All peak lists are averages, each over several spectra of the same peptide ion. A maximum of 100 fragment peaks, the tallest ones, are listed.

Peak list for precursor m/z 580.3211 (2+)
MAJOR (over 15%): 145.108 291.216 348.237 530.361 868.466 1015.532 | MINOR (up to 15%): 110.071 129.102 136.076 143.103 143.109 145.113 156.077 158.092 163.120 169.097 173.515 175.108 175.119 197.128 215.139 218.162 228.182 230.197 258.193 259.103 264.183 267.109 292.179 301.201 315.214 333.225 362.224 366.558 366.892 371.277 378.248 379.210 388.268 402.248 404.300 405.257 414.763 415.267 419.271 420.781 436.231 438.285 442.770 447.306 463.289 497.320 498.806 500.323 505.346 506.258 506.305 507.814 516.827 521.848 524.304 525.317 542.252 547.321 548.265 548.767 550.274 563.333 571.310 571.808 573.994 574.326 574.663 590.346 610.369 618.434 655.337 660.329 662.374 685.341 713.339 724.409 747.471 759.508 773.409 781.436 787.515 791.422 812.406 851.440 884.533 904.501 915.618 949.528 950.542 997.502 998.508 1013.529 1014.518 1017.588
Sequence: [+144.1021]-FSGNYVGK[+144.1021], probability 99%
Modifications: an iTRAQ 4-plex tag on the N-terminus and an iTRAQ 4-plex tag on K8
Matched intensity: 29%
Cleavages seen: 7 of 7
Annotation: y1 = 291.216 | y2 = 348.237 | intact tag = 145.108 | y7 = 868.466 | y3 = 447.306 | p-NH3 2+ = 571.808 | b5 = 713.339 | y6 = 781.436 | immonium Y = 136.076 | b4 = 550.274 | b1 = 292.179 | a5 = 685.341 | y4 = 610.369 | b3 = 436.231 | a1 = 264.183 | b6 = 812.406 | y5 = 724.409 | b2 = 379.210 | internal SGN = 259.103

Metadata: The analysed material came from Plasmodium falciparum. Fragmentation type: HCD.